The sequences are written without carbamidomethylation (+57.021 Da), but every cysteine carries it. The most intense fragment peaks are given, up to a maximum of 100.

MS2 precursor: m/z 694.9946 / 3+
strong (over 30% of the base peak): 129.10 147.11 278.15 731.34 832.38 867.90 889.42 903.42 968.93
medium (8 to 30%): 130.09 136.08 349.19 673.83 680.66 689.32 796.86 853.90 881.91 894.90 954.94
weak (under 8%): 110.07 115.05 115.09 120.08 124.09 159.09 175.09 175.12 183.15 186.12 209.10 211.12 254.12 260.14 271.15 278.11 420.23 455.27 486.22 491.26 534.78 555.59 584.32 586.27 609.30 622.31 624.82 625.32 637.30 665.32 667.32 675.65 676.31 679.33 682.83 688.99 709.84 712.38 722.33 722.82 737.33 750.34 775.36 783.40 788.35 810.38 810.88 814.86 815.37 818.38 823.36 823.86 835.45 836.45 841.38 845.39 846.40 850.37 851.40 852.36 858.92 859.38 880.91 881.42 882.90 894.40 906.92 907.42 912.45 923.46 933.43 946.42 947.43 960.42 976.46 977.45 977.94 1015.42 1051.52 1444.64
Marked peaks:
147.11: y1+ +K
278.15: y2+ +M
349.19: y3+ +A
420.23: y4+ +A
491.26: y5+ +A
622.31: y6+ +M
737.33: y7+ +D
852.36: y8+ +D
1015.42: y9+ +Y
586.27: y10++ +R
750.34: y13++ +QAE
814.86: y14++ +E
850.37: y15++ +A
906.92: y16++ +L
115.05: b1+ +[Carbamyl]-A
271.15: b2+ +R
455.27: b4+ +LA
584.32: b5+ +E
712.38: b6+ +Q
912.45: b8+ +AE
534.78: b9++ +R
673.83: b11++ +YD
731.34: b12++ +D
796.86: b13++ +M
832.38: b14++ +A
867.90: b15++ +A
903.42: b16++ +A
968.93: b17++ +M
129.10: y1-H2O+
130.09: y1-NH3+
260.14: y2-H2O+
976.46: y17-NH3++
254.12: b2-NH3+
1051.52: b9-NH3+
665.32: b11-NH3++
1444.64: b12-NH3+
722.33: b12-H2O++
722.82: b12-NH3++
788.35: b13-NH3++
823.86: b14-NH3++
859.38: b15-NH3++
894.90: b16-NH3++
960.42: b17-NH3++
688.99: parent-H2O+++
689.32: parent-NH3+++
136.08: immonium Y
815.37: y14++ M+1
907.42: y16++ M+1
Best match: [Carbamyl]-ARLAEQAERYDDMAAAMK (prob. 0.35)
Precursor neutral mass: 2081.962 Da

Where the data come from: The study's record names Homo sapiens and Mus musculus. Experimental condition: strain: C57BL/6; material: cerebellum; genotype: Sacs knockout; extract: whole tissue lysate (8 M urea); method: Orbitrap Exploris 480. Digested with trypsin. The fragments were produced by HCD.